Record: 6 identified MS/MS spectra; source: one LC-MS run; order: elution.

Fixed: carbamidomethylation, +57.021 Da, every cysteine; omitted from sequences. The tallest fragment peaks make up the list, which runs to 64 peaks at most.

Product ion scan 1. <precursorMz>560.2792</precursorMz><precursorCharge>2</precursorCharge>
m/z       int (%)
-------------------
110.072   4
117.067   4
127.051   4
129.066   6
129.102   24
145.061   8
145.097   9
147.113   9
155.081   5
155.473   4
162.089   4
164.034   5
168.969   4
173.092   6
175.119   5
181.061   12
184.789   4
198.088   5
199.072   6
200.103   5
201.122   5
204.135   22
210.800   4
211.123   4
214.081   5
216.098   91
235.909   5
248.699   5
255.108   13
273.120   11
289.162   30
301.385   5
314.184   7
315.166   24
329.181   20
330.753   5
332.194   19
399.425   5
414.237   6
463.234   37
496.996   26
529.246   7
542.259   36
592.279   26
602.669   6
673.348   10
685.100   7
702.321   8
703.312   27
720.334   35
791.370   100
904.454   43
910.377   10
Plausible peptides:
* SQLAQEMQGK (0.99)
Backbone bonds with an ion: 8 of 9
Interpreted peaks:
- y7, 791.370
- b2, 216.098
- y8, 904.454
- y4, 463.234
- y6, 720.334
- y6-NH3, 703.312
- y5, 592.279
- y1-H2O, 129.102
- y3-NH3, 315.166
- y2, 204.135
- b3, 329.181
- y3, 332.194
- y1, 147.113
- y6-H2O, 702.321
- y3-H2O, 314.184
- b2-NH3, 199.072
- AQ internal, 200.103
- b2-H2O, 198.088

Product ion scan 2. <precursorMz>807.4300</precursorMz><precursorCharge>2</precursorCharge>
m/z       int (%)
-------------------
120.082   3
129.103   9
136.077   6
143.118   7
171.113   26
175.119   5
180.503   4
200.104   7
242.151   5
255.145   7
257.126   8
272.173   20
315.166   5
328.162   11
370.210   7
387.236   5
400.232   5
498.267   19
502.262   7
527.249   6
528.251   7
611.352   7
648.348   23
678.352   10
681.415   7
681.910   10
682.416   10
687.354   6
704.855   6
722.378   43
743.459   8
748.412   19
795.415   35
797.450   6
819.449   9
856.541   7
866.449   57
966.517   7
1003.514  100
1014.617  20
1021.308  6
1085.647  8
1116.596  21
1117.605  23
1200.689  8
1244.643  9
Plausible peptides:
* AVAQQIHAFFTQPR (0.99)
Backbone bonds with an ion: 11 of 13
Interpreted peaks:
- y8, 1003.514
- y7, 866.449
- y12^2, 722.378
- y6, 795.415
- b2, 171.113
- y5, 648.348
- y9 13C, 1117.605
- y9, 1116.596
- y2, 272.173
- b7, 748.412
- b5, 498.267
- AQQ internal, 328.162
- y11-NH3^2, 678.352
- b8, 819.449
- QQ internal, 257.126
- a2, 143.118
- b6, 611.352
- y8^2, 502.262
- b9, 966.517
- y2-NH3, 255.145
- AQ internal, 200.104
- b4, 370.210
- y1, 175.119
- y3, 400.232
- b3, 242.151
- Imm-F, 120.082

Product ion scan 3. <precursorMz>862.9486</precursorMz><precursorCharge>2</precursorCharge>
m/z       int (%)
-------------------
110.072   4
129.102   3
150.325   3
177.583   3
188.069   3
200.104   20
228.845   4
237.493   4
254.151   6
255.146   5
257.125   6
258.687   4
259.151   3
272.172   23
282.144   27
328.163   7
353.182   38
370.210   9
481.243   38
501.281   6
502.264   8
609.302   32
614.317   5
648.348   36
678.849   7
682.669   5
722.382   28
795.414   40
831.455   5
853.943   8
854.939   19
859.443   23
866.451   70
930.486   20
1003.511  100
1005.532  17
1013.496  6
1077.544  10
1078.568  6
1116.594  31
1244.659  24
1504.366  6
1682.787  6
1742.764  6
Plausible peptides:
* [-17.0265]-QAVAQQIHAFFTQPR (0.99)
Backbone bonds with an ion: 10 of 14
Interpreted peaks:
- y8, 1003.511
- y7, 866.451
- y6, 795.414
- b5, 481.243
- b4, 353.182
- y5, 648.348
- b6, 609.302
- y9, 1116.594
- b7, 722.382
- b3, 282.144
- y10, 1244.659
- b8, 859.443
- y2, 272.172
- b9, 930.486
- AQ internal, 200.104
- b10, 1077.544
- QQI internal, 370.210
- parent-H2O^2, 853.943
- y8^2, 502.264
- AQQ internal, 328.163
- a3, 254.151
- QQ internal, 257.125
- y4, 501.281
- y2-NH3, 255.146
- y10-NH3^2, 614.317
- Imm-H, 110.072

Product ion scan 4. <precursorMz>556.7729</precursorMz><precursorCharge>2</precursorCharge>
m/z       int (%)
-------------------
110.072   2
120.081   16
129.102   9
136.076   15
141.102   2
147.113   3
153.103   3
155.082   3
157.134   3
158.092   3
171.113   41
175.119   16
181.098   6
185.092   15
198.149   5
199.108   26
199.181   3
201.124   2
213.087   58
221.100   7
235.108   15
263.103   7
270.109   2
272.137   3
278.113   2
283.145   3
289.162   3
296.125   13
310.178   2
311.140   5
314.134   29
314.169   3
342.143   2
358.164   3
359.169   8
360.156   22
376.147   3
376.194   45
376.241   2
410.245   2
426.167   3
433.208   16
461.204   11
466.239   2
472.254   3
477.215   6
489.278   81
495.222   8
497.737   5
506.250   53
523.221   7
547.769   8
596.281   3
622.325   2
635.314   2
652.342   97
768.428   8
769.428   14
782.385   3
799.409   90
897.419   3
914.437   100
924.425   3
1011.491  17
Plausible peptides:
* TPDFYLSNR (0.99)
Backbone bonds with an ion: 8 of 8
Interpreted peaks:
- y7, 914.437
- y5, 652.342
- y6, 799.409
- y4, 489.278
- PD internal, 213.087
- y8^2, 506.250
- y3, 376.194
- a2, 171.113
- b3, 314.134
- b2, 199.108
- PDF internal, 360.156
- y8, 1011.491
- y1, 175.119
- Imm-F, 120.081
- a4, 433.208
- PD-CO internal, 185.092
- DF-CO internal, 235.108
- Imm-Y, 136.076
- b3-H2O, 296.125
- b4, 461.204
- y3-NH3, 359.169
- parent-H2O^2, 547.769
- DF internal, 263.103
- PDFY internal, 523.221
- b2-H2O, 181.098
- FY internal, 311.140
- y8-NH3^2, 497.737
- y7-NH3, 897.419
- y4-NH3, 472.254
- y2, 289.162
- y6-NH3, 782.385
- y1-NH3, 158.092
- DFY internal, 426.167
- y2-NH3, 272.137
- FY-CO internal, 283.145
- y5-NH3, 635.314
- LS internal, 201.124

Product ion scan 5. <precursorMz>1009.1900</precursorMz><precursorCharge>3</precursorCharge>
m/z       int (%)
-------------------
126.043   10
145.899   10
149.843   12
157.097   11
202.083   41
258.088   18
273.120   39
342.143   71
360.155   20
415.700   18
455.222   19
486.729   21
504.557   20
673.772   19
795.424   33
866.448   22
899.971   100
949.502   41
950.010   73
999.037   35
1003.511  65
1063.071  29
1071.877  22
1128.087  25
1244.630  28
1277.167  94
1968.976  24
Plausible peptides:
* SNASIGELEQVVGQAVAQQIHAFFTQPR (0.90)
Backbone bonds with an ion: 11 of 27
Interpreted peaks:
- y16^2, 899.971
- y23^2, 1277.167
- y17^2 13C, 950.010
- b4-H2O, 342.143
- y8, 1003.511
- b2, 202.083
- y17^2, 949.502
- b3, 273.120
- y18^2, 999.037
- y6, 795.424
- y19^2, 1063.071
- y7, 866.448
- b4, 360.155
- b5-H2O, 455.222
- VG internal, 157.097

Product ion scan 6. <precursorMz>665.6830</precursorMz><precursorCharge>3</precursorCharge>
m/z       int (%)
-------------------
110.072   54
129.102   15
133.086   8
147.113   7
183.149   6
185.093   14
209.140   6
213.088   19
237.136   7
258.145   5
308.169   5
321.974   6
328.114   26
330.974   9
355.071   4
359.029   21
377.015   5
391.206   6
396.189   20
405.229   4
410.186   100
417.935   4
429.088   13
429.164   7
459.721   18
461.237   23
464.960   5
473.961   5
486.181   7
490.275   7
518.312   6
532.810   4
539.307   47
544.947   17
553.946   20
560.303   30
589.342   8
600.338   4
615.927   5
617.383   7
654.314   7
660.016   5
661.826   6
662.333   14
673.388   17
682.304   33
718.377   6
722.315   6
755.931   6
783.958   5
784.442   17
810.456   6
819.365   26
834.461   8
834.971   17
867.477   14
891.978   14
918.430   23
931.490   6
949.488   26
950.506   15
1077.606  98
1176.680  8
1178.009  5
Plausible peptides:
* PDDTGPVHVPLGHIVANEK (0.99)
Backbone bonds with an ion: 14 of 18
Interpreted peaks:
- b8^2, 410.186
- y10, 1077.606
- Imm-H, 110.072
- y10^2, 539.307
- b7, 682.304
- y5, 560.303
- b3, 328.114
- b8, 819.365
- y18^2, 949.488
- b9, 918.430
- y4, 461.237
- b2, 213.088
- b9^2, 459.721
- y6, 673.388
- y1-H2O, 129.102
- y8, 867.477
- y17^2, 891.978
- a2, 185.093
- y11, 1176.680
- y16^2, 834.461
- b5, 486.181
- b4, 429.164
- VH internal, 237.136
- a7, 654.314
- y1, 147.113
- b14^2, 718.377
- GPVH internal, 391.206
- b13^2, 661.826
- y7, 810.456
- PLGHI internal, 518.312
- VH-CO internal, 209.140
- LGH internal, 308.169
- parent-NH3^3, 660.016
- y2-H2O, 258.145

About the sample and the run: Sample source (organism): Homo sapiens. Precursors were fragmented using HCD.